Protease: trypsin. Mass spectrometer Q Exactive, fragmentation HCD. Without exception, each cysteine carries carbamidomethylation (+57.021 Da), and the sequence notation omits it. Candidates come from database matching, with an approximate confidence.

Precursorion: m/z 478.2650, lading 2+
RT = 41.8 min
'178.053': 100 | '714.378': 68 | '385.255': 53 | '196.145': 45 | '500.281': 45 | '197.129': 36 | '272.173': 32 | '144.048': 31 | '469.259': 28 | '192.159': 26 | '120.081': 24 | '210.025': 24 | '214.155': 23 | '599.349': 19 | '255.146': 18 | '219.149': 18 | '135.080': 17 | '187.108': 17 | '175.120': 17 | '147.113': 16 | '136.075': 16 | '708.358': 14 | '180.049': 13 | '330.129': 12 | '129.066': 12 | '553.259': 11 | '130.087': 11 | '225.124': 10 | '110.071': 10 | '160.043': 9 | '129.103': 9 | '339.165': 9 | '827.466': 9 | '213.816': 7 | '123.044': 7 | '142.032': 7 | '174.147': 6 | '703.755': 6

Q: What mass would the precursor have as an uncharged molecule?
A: Mass (neutral) 954.515 Da, computed as (m/z − 1.00728) × 2.

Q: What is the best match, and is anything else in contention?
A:
  QIDVDIPR (prob. 99%)

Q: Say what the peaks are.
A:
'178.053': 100 [none] | '714.378': 68 [y6] | '385.255': 53 [y3] | '196.145': 45 [none] | '500.281': 45 [y4] | '197.129': 36 [none] | '272.173': 32 [y2] | '144.048': 31 [none] | '469.259': 28 [prec-H2O(2+)] | '192.159': 26 [none] | '120.081': 24 [none] | '210.025': 24 [none] | '214.155': 23 [a2] | '599.349': 19 [y5] | '255.146': 18 [y2-NH3] | '219.149': 18 [none] | '135.080': 17 [none] | '187.108': 17 [none] | '175.120': 17 [y1] | '147.113': 16 [none] | '136.075': 16 [none] | '708.358': 14 [none] | '180.049': 13 [none] | '330.129': 12 [DVD internal] | '129.066': 12 [none] | '553.259': 11 [b5-H2O] | '130.087': 11 [none] | '225.124': 10 [b2-NH3] | '110.071': 10 [none] | '160.043': 9 [none] | '129.103': 9 [none] | '339.165': 9 [b3-H2O] | '827.466': 9 [y7] | '213.816': 7 [none] | '123.044': 7 [none] | '142.032': 7 [none] | '174.147': 6 [none] | '703.755': 6 [none]

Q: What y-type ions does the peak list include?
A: y1, y2, y3, y4, y5, y6 and y7.

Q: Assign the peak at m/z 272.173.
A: m/z 272.173 is labelled y2, which refers to the last 2 residues (PR), charge 1+.